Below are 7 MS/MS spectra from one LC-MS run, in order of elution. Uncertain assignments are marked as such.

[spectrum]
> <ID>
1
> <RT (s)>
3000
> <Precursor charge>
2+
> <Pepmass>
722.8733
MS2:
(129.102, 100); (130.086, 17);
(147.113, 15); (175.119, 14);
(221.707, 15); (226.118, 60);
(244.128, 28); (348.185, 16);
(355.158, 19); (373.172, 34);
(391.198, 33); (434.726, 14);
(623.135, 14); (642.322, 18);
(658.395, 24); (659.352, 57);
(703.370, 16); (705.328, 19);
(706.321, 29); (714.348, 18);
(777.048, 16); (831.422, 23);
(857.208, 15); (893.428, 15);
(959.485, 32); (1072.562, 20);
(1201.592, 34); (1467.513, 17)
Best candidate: DKEIQQLQNSNK - 0.99
Fragment ions: 147.113: y1 | 348.185: y3 | 703.370: y6 | 831.422: y7 | 959.485: y8 | 1072.562: y9 | 1201.592: y10 | 244.128: b2 | 373.172: b3 | 129.102: y1-H2O | 130.086: y1-NH3 | 226.118: b2-H2O | 355.158: b3-H2O | 714.348: parent-NH3^2

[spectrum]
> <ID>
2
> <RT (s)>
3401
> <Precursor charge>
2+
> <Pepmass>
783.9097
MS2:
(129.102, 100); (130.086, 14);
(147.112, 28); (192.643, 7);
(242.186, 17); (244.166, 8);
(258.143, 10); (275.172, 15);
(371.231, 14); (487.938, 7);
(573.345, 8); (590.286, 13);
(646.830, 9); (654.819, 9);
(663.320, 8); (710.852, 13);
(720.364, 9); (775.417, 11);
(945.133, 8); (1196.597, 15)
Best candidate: LKELEDHEANIQK - 0.99
Fragment ions: 147.112: y1 | 275.172: y2 | 573.345: y5 | 1196.597: y10 | 663.320: y11^2 | 242.186: b2 | 371.231: b3 | 590.286: b10^2 | 646.830: b11^2 | 710.852: b12^2 | 129.102: y1-H2O | 130.086: y1-NH3 | 258.143: y2-NH3 | 654.819: y11-NH3^2

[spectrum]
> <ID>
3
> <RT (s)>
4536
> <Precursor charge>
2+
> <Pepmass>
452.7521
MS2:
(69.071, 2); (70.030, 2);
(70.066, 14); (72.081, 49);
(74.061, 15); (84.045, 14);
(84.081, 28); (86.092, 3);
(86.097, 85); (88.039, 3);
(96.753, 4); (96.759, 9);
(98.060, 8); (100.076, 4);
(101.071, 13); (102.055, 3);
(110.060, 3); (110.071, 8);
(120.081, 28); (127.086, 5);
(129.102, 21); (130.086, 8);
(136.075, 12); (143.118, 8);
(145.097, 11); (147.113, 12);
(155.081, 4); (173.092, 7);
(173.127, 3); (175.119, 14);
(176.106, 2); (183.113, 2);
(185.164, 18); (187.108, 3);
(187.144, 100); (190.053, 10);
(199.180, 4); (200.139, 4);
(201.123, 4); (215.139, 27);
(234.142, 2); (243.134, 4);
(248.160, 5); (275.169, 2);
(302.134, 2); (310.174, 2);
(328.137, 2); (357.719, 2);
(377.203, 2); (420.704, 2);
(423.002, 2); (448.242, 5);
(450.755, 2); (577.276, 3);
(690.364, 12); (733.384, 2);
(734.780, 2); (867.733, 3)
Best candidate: TLLEAETK - 0.99
Fragment ions: 147.113: y1 | 248.160: y2 | 377.203: y3 | 448.242: y4 | 577.276: y5 | 690.364: y6 | 215.139: b2 | 129.102: y1-H2O | 130.086: y1-NH3 | 74.061: a1 | 187.144: a2 | 243.134: int. LE | 302.134: int. AET | 84.045: imm E-H2O | 84.081: imm K-NH3 | 86.097: imm L/I | 102.055: imm E

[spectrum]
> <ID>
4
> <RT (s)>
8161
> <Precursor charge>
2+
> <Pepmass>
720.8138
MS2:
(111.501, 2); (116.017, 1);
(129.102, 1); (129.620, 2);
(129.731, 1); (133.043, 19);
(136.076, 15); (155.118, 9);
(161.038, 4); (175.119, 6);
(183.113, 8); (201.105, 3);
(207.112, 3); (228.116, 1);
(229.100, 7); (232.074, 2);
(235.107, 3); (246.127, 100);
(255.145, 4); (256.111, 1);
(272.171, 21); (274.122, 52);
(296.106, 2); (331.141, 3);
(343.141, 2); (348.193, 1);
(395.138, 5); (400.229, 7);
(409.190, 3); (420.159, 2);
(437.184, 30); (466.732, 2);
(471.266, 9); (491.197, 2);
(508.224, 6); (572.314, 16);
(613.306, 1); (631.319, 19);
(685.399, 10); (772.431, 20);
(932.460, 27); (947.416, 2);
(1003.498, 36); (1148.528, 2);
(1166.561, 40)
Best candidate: LGC(+57.02)YSNDPPFDR - 0.90
Fragment ions: 175.119: y1 | 631.319: y5 | 947.416: y8 | 331.141: b3 | 613.306: y5-H2O | 133.043: imm C(cam) | 136.076: imm Y
Another precursor seems to contribute: C(+57.02)LYAC(+57.02)SLTAQPR (2+), giving 272.171: y2 | 274.122: b2 | 400.229: y3 | 437.184: b3 | 471.266: y4 | 508.224: b4 | 572.314: y5 | 685.399: y6 | 772.431: y7 | 932.460: y8 | 1003.498: y9 | 1166.561: y10

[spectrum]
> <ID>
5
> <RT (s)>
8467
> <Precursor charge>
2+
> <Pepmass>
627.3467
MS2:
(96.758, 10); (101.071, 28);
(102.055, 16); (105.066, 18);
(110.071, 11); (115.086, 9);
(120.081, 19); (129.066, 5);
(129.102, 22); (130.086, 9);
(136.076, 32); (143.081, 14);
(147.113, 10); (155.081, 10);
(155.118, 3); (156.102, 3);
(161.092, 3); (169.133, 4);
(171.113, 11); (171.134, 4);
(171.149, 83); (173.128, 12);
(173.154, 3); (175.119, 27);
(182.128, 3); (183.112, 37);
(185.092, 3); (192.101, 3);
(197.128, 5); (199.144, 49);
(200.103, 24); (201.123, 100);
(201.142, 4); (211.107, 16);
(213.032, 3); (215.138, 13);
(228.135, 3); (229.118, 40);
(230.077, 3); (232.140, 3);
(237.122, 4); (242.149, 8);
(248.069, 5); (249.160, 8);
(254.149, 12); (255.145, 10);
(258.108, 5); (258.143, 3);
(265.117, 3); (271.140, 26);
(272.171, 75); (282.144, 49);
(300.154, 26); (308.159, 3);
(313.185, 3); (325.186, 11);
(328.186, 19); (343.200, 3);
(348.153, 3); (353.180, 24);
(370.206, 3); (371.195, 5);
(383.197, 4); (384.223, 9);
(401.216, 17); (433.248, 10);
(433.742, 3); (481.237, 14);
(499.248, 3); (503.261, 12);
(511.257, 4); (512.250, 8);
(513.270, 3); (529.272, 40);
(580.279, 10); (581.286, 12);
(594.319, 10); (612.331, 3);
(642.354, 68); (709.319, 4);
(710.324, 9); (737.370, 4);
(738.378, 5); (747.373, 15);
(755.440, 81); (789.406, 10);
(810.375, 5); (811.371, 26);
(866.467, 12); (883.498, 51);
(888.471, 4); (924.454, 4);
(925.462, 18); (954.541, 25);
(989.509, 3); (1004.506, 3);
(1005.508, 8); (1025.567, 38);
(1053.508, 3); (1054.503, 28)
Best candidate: EVAAQLIQEPR - 0.99
Fragment ions: 175.119: y1 | 272.171: y2 | 401.216: y3 | 529.272: y4 | 642.354: y5 | 755.440: y6 | 883.498: y7 | 954.541: y8 | 1025.567: y9 | 229.118: b2 | 300.154: b3 | 371.195: b4 | 499.248: b5 | 612.331: b6 | 255.145: y2-NH3 | 511.257: y4-H2O | 512.250: y4-NH3 | 866.467: y7-NH3 | 433.248: y7-H2O^2 | 433.742: y7-NH3^2 | 211.107: b2-H2O | 282.144: b3-H2O | 353.180: b4-H2O | 481.237: b5-H2O | 594.319: b6-H2O | 102.055: a1 | 201.123: a2 | 343.200: a4 | 115.086: int. AA-CO | 143.081: int. AA | 171.113: int. VA | 200.103: int. AQ | 242.149: int. QL | 258.108: int. QE | 271.140: int. AAQ | 313.185: int. AQL | 370.206: int. VAAQ | 384.223: int. AAQL | 101.071: imm Q

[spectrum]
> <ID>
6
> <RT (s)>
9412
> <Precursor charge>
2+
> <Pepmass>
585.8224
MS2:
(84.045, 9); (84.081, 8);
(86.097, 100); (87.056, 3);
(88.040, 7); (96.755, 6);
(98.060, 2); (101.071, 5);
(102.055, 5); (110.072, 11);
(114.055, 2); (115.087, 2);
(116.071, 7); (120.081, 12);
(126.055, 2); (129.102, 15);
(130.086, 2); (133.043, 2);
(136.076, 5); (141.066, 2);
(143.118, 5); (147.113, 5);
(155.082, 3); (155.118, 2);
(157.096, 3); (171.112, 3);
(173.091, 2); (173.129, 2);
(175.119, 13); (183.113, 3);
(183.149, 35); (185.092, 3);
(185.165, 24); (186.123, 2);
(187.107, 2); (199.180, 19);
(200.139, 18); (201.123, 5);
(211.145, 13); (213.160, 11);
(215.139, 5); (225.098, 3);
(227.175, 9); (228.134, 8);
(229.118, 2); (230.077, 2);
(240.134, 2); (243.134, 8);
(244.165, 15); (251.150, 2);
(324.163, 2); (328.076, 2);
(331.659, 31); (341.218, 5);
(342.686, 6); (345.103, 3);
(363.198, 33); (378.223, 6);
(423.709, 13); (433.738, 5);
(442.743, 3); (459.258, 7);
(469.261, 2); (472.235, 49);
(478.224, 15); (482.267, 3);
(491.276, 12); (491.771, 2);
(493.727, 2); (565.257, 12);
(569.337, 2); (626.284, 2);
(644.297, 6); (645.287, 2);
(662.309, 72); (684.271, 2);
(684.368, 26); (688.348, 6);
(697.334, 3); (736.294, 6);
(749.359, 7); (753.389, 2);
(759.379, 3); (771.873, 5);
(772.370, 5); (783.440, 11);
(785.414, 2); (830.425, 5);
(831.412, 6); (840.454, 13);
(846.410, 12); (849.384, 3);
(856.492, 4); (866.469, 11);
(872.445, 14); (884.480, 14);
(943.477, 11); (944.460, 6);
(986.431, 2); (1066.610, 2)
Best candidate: NLLAAPIEDSK - 0.80
Fragment ions: 147.113: y1 | 688.348: y6 | 830.425: y8 | 228.134: b2 | 341.218: b3 | 129.102: y1-H2O | 130.086: y1-NH3 | 87.056: a1 | 200.139: a2 | 84.045: imm E-H2O | 84.081: imm K-NH3 | 86.097: imm L/I | 88.040: imm D | 102.055: imm E
Another precursor seems to contribute: IGRIEDVTPIPSDSTR (3+), giving 171.112: b2 | 175.119: y1 | 363.198: y3 | 478.224: y4 | 565.257: y5 | 569.337: b5 | 662.309: y6 | 684.368: b6 | 783.440: b7 | 872.445: y8 | 884.480: b8

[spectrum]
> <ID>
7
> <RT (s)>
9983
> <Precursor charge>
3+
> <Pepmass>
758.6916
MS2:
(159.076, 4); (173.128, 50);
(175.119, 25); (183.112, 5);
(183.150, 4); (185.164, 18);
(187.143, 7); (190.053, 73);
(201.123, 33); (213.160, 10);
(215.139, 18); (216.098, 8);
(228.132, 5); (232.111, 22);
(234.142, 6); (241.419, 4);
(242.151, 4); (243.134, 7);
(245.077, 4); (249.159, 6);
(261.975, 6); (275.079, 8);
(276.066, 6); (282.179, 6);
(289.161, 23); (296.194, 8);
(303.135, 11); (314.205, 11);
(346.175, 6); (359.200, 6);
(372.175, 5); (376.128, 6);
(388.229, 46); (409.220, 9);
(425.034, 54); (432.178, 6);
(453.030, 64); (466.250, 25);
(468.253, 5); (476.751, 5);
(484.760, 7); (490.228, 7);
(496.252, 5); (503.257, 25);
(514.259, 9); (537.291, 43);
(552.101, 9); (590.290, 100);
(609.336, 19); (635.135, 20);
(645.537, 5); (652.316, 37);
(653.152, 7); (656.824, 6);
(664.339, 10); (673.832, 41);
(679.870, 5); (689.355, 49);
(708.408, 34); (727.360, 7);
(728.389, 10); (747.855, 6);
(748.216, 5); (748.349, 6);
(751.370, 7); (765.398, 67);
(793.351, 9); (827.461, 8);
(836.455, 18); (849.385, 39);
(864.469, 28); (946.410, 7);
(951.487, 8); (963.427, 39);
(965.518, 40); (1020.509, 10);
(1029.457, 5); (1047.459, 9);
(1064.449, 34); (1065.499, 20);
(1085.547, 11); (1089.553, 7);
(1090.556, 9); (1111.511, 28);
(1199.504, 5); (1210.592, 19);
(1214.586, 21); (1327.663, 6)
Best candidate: SLTGHLVQDC(+57.02)VTNC(+57.02)VSDVNR - 0.99
Fragment ions: 175.119: y1 | 289.161: y2 | 388.229: y3 | 503.257: y4 | 590.290: y5 | 689.355: y6 | 849.385: y7 | 963.427: y8 | 201.123: b2 | 496.252: b5 | 609.336: b6 | 708.408: b7 | 836.455: b8 | 951.487: b9 | 1111.511: b10 | 1210.592: b11 | 793.351: b14^2 | 946.410: y8-NH3 | 1047.459: y9-NH3 | 183.112: b2-H2O | 173.128: a2 | 468.253: a5 | 376.128: int. TNC(+57.02) | 409.220: int. LTGH

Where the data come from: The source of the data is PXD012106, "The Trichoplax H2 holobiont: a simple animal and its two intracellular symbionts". The sample material stems from Trichoplax sp. H2. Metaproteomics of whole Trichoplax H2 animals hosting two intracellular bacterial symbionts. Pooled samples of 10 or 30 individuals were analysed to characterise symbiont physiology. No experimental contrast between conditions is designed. FASP digestion of pooled Trichoplax (10 or 30 animals), 0.8-3 ug peptide, nanoLC 75 cm C18 column with 460 min gradient, Q Exactive Plus. Conditions of this sample: material: whole animals. The protein sample was treated with trypsin for digestion. The experiment used HCD for fragmentation.